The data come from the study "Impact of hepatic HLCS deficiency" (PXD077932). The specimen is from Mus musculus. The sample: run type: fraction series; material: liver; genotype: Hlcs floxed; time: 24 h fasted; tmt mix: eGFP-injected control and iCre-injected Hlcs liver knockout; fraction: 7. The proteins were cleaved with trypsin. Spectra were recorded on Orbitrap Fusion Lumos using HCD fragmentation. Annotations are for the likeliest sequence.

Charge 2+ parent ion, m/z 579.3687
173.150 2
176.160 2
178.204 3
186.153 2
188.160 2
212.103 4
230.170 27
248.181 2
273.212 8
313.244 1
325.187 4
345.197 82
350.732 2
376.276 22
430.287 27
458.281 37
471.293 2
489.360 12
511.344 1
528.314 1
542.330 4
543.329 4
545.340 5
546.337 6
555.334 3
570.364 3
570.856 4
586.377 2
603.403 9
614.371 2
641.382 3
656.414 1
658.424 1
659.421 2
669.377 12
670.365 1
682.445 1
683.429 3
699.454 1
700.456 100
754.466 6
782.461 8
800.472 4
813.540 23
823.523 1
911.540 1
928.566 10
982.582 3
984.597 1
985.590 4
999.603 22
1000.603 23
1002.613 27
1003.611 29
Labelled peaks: intact tag at 230.170, int(PAGV) at 325.187, b1 at 345.197, y5++ at 350.732, y1 at 376.276, a2 at 430.287, b2 at 458.281, b3 at 555.334, precursor-H2O++ at 570.364, precursor-NH3++ at 570.856, y4-NH3 at 586.377, y4 at 603.403, y5-NH3 at 683.429, y5 at 700.456, a6 at 754.466, b6 at 782.461, y6 at 813.540
Possible identities:
- (tmt)-DIPAGVK(tmt) (35%)